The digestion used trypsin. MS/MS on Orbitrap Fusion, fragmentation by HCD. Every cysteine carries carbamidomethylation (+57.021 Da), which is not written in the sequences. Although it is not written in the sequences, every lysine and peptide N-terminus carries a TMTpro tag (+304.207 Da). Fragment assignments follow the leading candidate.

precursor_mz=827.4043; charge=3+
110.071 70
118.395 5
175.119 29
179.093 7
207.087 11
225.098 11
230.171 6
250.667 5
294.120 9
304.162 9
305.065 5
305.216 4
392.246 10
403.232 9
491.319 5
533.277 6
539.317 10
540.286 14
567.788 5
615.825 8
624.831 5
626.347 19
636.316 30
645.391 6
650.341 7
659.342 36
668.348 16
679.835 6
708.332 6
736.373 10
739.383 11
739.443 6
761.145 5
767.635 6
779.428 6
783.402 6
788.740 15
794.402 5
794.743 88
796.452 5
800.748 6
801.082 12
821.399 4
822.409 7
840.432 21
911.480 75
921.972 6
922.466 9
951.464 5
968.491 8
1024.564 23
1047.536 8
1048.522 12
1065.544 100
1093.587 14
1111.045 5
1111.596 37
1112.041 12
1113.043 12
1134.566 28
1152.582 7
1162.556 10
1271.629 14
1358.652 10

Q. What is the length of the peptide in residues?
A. Length: 19 residues.

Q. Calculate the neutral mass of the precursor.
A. 2479.191 Da, i.e. (m/z − 1.00728) × 3.

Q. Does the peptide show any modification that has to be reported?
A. Yes. Reportable: phosphorylation on S10.

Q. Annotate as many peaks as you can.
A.
1065.544: y9
794.743: prec-H3PO4^3
911.480: b6
110.071: H immonium
1111.596: b8
659.342: b10-H3PO4^2
636.316: y11-H3PO4^2
175.119: y1
1134.566: y10-H3PO4
1024.564: b7
840.432: y7
626.347: b3
668.348: y5
540.286: y4
1093.587: b8-H2O
1271.629: y11-H3PO4
1048.522: y9-NH3
225.098: int(SH)
207.087: int(SH-H2O)
739.383: y6
392.246: b1
736.373: y13-H3PO4^2
539.317: b2
1358.652: y12-H3PO4
304.162: y2
403.232: y3
922.466: b15-H3PO4^2 isotope
615.825: b9-H2O^2
1047.536: y9-H2O
968.491: y8
650.341: y5-H2O
533.277: y9^2
921.972: b15-H3PO4^2
679.835: y12-H3PO4^2
708.332: b10^2
624.831: b9^2
567.788: y10-H3PO4^2
305.065: int(HS[Phospho])
951.464: y8-NH3
796.452: b5
305.216: tag ion
821.399: prec-H2O^3

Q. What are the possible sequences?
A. SFSLGDLSHS[Phospho]PQTAQHVER (99%)

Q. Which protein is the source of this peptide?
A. Coiled-coil domain-containing protein 177 (Ccdc177, Q3UHB8), residues 301 to 319.

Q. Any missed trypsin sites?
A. Count: 0.

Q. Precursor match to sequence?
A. The deviation from the calculated m/z of 827.4012 is +3.8 ppm.

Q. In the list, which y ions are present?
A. y1, y2, y3, y4, y5, y6, y7, y8 and y9.